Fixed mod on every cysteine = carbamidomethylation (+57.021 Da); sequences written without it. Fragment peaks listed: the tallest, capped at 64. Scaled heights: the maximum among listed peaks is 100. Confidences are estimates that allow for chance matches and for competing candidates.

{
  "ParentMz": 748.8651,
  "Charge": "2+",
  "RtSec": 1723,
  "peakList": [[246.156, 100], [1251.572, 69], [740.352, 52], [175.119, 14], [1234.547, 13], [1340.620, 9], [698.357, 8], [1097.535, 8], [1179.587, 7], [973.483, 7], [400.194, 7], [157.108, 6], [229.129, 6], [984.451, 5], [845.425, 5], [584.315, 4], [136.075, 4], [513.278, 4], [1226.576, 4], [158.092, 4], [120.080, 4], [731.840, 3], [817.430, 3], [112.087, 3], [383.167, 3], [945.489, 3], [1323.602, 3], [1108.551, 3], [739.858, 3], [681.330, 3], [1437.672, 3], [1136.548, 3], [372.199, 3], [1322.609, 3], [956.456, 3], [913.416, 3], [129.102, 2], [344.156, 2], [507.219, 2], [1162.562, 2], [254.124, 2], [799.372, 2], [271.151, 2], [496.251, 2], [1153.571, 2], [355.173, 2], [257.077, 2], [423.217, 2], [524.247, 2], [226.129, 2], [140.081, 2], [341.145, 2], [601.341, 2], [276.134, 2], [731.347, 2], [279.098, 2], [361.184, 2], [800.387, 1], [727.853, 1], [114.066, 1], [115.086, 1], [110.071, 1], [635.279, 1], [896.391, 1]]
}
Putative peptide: RNEIANFQYDAR 0.99
Monoisotopic mass: 1495.7168 Da | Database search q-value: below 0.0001 | Measured neutral mass: 1495.716 Da | Stretches of unproven order: none
Fragment assignments: 112.09 -> imm(R-NH3) | 120.08 -> imm(F) | 136.08 -> imm(Y) | 157.11 -> y1-H2O | 158.09 -> y1-NH3 | 175.12 -> y1 | 229.13 -> y2-NH3 | 246.16 -> y2 | 254.12 -> b2-NH3 | 271.15 -> b2 | 276.13 -> int(FQ) | 279.10 -> int(YD) | 344.16 -> y3-NH3 | 361.18 -> y3 | 372.20 -> a3 | 383.17 -> b3-NH3 | 400.19 -> b3 | 423.22 -> b7^2+ | 496.25 -> b4-NH3 | 507.22 -> y4-NH3 | 513.28 -> b4 | 524.25 -> y4 | 584.32 -> b5 | 635.28 -> y5-NH3 | 681.33 -> b6-NH3 | 698.36 -> b6 | 739.86 -> precursor-H2O^2+ | 740.35 -> precursor-NH3^2+ | 799.37 -> y6 | 817.43 -> a7 | 845.43 -> b7 | 896.39 -> y7-NH3 | 913.42 -> y7 | 945.49 -> a8 | 956.46 -> b8-NH3 | 973.48 -> b8 | 984.45 -> y8 | 1097.54 -> y9 | 1108.55 -> a9 | 1136.55 -> b9 | 1226.58 -> y10 | 1234.55 -> b10-NH3 | 1251.57 -> b10 | 1322.61 -> b11 | 1323.60 -> y11-NH3 | 1340.62 -> y11

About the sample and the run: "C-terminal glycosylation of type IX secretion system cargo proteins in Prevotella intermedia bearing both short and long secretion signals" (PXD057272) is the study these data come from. This sample is of Prevotella intermedia ATCC 25611 = DSM 20706 origin. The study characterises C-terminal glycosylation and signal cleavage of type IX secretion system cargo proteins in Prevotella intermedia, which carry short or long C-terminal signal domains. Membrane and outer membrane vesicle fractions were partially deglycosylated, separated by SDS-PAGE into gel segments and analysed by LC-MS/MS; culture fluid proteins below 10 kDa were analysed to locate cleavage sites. Proteolysis was carried out with trypsin. Recorded on Orbitrap Fusion Lumos.